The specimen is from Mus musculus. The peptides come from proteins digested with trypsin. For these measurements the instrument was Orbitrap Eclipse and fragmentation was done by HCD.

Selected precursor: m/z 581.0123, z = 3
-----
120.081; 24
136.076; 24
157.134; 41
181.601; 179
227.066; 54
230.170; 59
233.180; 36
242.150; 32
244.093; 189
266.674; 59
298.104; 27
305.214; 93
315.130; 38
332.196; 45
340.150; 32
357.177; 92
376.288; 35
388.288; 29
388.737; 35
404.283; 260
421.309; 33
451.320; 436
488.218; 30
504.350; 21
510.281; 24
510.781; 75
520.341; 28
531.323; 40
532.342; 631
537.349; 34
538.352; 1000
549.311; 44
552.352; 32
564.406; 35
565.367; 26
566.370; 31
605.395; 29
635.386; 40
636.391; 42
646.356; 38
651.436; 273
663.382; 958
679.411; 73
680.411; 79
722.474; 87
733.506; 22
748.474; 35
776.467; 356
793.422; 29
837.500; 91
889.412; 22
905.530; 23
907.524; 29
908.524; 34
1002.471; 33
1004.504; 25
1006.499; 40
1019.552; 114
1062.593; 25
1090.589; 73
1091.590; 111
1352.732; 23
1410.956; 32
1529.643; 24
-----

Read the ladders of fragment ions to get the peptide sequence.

Precursor (3+) at m/z 581.0123: neutral mass 1740.015 Da.

The y ladder begins at 19.018 (water plus a proton) and is read from the C-terminus:
y1 451.320: +432.302 = K(+304.21)
y2 538.352: +87.032 = S
y3 651.436: +113.084 = L/I
y4 722.474: +71.038 = A
y5 837.500: +115.026 = D
Taking the last y ion from MH+ leaves 903.52 = a gap that this step does not resolve

b ladder from the N-terminus, baseline proton = 1.007:
b1 404.283: +403.276 = V with the terminal +304.21
b2 532.342: +128.059 = Q
b3 663.382: +131.040 = M
b4 776.467: +113.085 = L/I
b6 1019.552: +243.085 = a gap consistent with D + Q, or E + N, or G + W
b7 1090.589: +71.037 = A
Mass difference, last b ion to MH+ minus H2O: 632.42 = a gap that this step does not resolve

Between the cleavages of b 776.467 and y 837.500, by the precursor mass: 128.06 = Q

Answer: the peptide is (+304.21)-VQMLQDAISK(+304.21), with calculated mass 1740.010 Da. Note that the steps do not separate L from I.

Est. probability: 0.99
Labelled peaks: 242.150 int LQ; 244.093 int QD; 305.214 tag ion; 315.130 int QDA; 357.177 int LQD; 376.288 a1; 404.283 b1; 451.320 y1; 488.218 int MLQD; 504.350 a2; 520.341 y2-H2O; 532.342 b2; 538.352 y2; 635.386 a3; 646.356 b3-NH3; 651.436 y3; 663.382 b3; 722.474 y4; 748.474 a4; 776.467 b4; 837.500 y5; 1019.552 b6; 1062.593 a7; 1090.589 b7